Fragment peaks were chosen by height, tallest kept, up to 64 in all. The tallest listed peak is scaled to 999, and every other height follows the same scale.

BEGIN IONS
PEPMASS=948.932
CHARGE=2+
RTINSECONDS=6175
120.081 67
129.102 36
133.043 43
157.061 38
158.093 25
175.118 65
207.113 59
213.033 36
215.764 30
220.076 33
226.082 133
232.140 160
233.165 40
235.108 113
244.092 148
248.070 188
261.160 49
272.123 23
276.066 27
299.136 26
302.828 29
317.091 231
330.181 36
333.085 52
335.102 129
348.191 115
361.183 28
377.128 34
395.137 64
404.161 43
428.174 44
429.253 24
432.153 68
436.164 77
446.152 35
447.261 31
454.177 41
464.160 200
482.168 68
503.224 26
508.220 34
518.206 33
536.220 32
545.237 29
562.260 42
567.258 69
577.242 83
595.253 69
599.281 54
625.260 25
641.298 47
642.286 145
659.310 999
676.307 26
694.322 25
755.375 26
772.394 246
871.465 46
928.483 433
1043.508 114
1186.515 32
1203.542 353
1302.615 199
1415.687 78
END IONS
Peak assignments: 175.118 y1 | 232.140 y2 | 361.183 y3 | 562.260 y5 | 659.310 y6 | 772.394 y7 | 871.465 y8 | 928.483 y9 | 1043.508 y10 | 1203.542 y11 | 1302.615 y12 | 1415.687 y13 | 248.070 b2 | 335.102 b3 | 482.168 b4 | 595.253 b5 | 694.322 b6 | 158.093 y1-NH3 | 545.237 y5-NH3 | 641.298 y6-H2O | 642.286 y6-NH3 | 1186.515 y11-NH3 | 317.091 b3-H2O | 464.160 b4-H2O | 577.242 b5-H2O | 676.307 b6-H2O | 220.076 a2 | 454.177 a4 | 567.258 a5 | 207.113 int(SF-CO) | 226.082 int(NE-H2O) | 233.165 int(FL-CO) | 235.108 int(SF) | 244.092 int(NE) | 261.160 int(FL) | 272.123 int(DGV) | 276.066 int(C[+57.0215]D) | 299.136 int(PSN) | 330.181 int(SFL-H2O) | 333.085 int(C[+57.0215]DG) | 348.191 int(SFL) | 377.128 int(C[+57.0215]SF-H2O) | 395.137 int(C[+57.0215]SF) | 428.174 int(PSNE) | 432.153 int(VC[+57.0215]DG) | 447.261 int(SFLV) | 508.220 int(C[+57.0215]SFL) | 120.081 imm(F) | 133.043 imm(C(cam))
Best hit: SC[+57.0215]SFLVC[+57.0215]DGVIPSNEGR - 0.99
Mods: carbamidomethylation on C2 and carbamidomethylation on C7
Theoretical neutral mass: 1895.8506 Da
Matched intensity: 91%
Cleavages seen: 14 of 16
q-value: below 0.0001
From protein: Alanine--tRNA ligase (alaS, B4EUV7)
Protein's organism: Proteus mirabilis
Neutral mass: 1895.849 Da

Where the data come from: The study covers Candida albicans and Proteus mirabilis HI4320. Sample conditions: strain: HI4320; medium: KBM cell culture medium; treatment: none (unconditioned medium); time: 5 h. Protease for the digest: trypsin. The mass spectrometer was Q Exactive HF.